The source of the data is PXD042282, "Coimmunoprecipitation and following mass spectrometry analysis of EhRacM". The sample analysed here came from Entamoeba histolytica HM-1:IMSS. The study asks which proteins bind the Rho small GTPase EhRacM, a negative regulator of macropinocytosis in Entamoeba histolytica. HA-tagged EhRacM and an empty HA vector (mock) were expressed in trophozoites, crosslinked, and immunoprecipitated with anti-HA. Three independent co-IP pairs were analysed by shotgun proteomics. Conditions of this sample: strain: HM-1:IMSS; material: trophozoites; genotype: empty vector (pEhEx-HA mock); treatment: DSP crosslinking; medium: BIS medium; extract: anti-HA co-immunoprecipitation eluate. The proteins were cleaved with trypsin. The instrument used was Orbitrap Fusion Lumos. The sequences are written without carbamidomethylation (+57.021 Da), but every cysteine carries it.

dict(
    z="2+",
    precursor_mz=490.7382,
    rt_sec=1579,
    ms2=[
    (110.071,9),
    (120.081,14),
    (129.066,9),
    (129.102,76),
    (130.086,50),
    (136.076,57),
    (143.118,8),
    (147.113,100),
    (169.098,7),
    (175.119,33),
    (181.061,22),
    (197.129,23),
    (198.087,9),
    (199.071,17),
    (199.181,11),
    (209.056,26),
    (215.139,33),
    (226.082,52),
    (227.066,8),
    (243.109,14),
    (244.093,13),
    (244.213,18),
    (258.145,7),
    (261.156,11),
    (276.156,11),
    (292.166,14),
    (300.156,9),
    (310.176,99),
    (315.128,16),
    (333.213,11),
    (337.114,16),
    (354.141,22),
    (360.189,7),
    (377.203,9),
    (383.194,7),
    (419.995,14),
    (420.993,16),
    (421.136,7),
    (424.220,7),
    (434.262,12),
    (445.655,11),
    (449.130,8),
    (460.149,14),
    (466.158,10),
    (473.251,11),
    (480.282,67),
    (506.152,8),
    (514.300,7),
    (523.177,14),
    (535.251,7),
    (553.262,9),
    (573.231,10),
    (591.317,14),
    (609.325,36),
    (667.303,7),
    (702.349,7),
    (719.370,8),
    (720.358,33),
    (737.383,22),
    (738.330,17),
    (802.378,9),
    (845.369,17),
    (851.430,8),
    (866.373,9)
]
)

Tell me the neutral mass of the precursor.
979.462 Da = 2 × (m/z − 1.00728).

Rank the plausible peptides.
ENQEGIYK
Assignment confidence: very strong, 99%
Other candidates: n/a

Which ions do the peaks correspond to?
129.10: y1-H2O, 130.09: y1-NH3, 136.08: imm(Y), 147.11: y1, 226.08: b2-H2O, 227.07: b2-NH3, 243.11: internal NQ, 244.09: b2, 292.17: y2-H2O, 300.16: internal EGI, 310.18: y2, 315.13: internal QEG, 354.14: b3-H2O, 360.19: y6-H2O^2, 480.28: y4, 591.32: y5-H2O, 609.33: y5, 719.37: y6-H2O, 720.36: y6-NH3, 737.38: y6, 851.43: y7

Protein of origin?
TNase-like domain-containing protein (EHI_005150, C4M0A8), residues 611 to 618.

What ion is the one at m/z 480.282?
Ion y4 is the peak at m/z 480.282: the last 4 residues (GIYK), charge 1+.

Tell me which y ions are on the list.
y1, y2, y4, y5, y6 and y7.

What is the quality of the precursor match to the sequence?
The error is +0.8 ppm relative to the theoretical m/z of 490.7378.